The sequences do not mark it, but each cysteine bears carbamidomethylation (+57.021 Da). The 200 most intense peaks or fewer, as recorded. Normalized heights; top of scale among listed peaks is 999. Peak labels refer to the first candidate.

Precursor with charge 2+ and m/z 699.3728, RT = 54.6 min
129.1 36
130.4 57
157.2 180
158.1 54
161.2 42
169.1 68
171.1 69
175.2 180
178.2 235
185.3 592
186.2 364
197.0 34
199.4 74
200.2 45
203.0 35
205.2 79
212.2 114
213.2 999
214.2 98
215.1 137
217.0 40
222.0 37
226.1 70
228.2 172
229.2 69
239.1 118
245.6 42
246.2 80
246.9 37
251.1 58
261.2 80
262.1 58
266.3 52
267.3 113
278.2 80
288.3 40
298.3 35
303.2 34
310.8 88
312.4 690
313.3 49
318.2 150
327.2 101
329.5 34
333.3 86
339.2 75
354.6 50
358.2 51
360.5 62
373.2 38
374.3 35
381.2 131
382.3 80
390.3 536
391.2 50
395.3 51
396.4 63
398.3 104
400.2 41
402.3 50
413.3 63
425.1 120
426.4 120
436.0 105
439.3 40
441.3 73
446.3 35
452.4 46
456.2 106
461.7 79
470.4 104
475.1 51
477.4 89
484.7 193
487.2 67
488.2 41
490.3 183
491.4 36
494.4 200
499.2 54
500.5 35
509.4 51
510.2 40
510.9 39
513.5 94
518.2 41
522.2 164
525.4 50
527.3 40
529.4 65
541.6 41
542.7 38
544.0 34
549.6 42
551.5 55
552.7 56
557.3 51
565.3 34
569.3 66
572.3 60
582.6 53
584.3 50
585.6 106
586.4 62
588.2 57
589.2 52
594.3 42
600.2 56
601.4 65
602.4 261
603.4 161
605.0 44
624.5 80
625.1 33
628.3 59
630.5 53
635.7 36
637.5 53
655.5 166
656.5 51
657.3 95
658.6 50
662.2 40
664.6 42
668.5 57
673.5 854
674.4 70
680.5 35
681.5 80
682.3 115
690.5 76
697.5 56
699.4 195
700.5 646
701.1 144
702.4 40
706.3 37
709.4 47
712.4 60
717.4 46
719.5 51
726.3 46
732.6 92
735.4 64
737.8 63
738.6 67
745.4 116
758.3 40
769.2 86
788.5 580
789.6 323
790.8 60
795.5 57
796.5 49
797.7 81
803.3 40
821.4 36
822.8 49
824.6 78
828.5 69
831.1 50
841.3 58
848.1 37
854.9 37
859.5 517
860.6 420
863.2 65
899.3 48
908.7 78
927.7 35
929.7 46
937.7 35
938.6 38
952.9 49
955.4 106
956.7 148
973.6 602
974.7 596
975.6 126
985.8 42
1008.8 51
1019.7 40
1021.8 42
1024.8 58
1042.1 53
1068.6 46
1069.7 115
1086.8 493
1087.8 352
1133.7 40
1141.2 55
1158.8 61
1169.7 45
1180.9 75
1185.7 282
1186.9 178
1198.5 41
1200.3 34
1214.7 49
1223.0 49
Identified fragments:
- 175.2: y1
- 246.2: y2
- 333.3: y3
- 390.3: y4
- 602.4: y6
- 673.5: y7
- 788.5: y8
- 859.5: y9
- 973.6: y10
- 1086.8: y11
- 1185.7: y12
- 213.2: b2
- 312.4: b3
- 157.2: y1-H2O
- 228.2: y2-H2O
- 1068.6: y11-H2O
- 185.3: a2
- 391.2: y4+i
- 674.4: y7+i
- 789.6: y8+i
- 1087.8: y11+i
- 1186.9: y12+i
Potential peptides:
1) VLVLNADAPDGSAR [0.99]
Explained intensity: 37%; Bonds covered: 11 of 13; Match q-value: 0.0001; Protein match: Membrane-bound protein LytR (DR_1488, Q9RUA3); Protein positions: 307-320; Species: Deinococcus radiodurans; Neutral mass: 1396.731 Da; Residues whose order the peaks leave open: V1-L2, P9-D10

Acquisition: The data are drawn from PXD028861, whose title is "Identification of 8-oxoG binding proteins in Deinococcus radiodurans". The specimen is from Deinococcus radiodurans R1 = ATCC 13939 = DSM 20539. Recorded for this sample: strain: R1 (ATCC 13939); material: whole-cell lysate; genotype: wild type; treatment: 8-oxoG-modified RNA bait; medium: TGY; time: harvested at OD600 0.8; extract: RNA affinity pull-down eluate. Proteins were cut into peptides with trypsin. Fragmentation method: HCD. Fragment tolerance: 0.5 m/z.